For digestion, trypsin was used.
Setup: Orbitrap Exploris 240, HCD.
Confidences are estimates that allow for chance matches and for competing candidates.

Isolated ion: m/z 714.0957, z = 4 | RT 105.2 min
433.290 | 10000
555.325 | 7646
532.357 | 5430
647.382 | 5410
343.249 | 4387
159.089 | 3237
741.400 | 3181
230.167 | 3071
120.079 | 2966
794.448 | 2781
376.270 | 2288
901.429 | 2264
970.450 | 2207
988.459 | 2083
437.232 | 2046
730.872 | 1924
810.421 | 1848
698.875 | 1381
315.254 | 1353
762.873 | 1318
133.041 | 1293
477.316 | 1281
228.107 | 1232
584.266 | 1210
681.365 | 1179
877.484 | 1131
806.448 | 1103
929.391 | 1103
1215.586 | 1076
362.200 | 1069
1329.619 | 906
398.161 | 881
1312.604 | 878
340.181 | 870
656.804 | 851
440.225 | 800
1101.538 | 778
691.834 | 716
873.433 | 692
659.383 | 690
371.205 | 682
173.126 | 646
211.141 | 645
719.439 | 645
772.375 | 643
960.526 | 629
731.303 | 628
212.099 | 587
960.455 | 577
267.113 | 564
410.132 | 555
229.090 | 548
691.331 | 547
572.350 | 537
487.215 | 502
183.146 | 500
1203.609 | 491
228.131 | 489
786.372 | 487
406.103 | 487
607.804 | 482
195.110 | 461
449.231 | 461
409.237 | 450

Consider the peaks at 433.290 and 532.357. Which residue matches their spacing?
Measured gap 99.067 versus residue mass 99.068: a match to valine (V).

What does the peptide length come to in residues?
Residues: 20.

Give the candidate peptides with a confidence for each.
[+229.1629]-IPDWC[+57.0215]SLNNPPLEM[+15.9949]M[+15.9949]FDVGK[+229.1629]
ID confidence: confident

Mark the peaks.
- 376.27: y1
- 433.29: y2
- 532.36: y3
- 647.38: y4
- 794.45: y5
- 762.87: y11 2+
- 343.25: b1
- 555.33: b3
- 741.40: b4
- 901.43: b5
- 988.46: b6
- 1101.54: b7
- 1215.59: b8
- 1329.62: b9
- 877.48: y6-CH4SO
- 730.87: y11-CH4SO 2+
- 970.45: b6-H2O
- 1312.60: b9-NH3
- 315.25: a1
- 873.43: a5
- 183.15: int PL-CO
- 195.11: int PP
- 211.14: int PL
- 212.10: int NP
- 228.13: int LN
- 229.09: int NN
- 340.18: int PLE
- 410.13: int M[+15.9949]FD
- 437.23: int PPLE
- 487.22: int PLEM[+15.9949]
- 584.27: int PPLEM[+15.9949]
- 731.30: int PPLEM[+15.9949]M[+15.9949]
- 120.08: F immonium
- 133.04: C(cam) immonium
- 159.09: W immonium
- 230.17: cleaved tag

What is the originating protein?
Actin-related protein 10 (Actr10, Q9QZB7), residues 384 to 403.

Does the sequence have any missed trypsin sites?
No.

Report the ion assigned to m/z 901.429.
m/z 901.429 represents b5, namely the first 5 residues (IPDWC), charge 1+.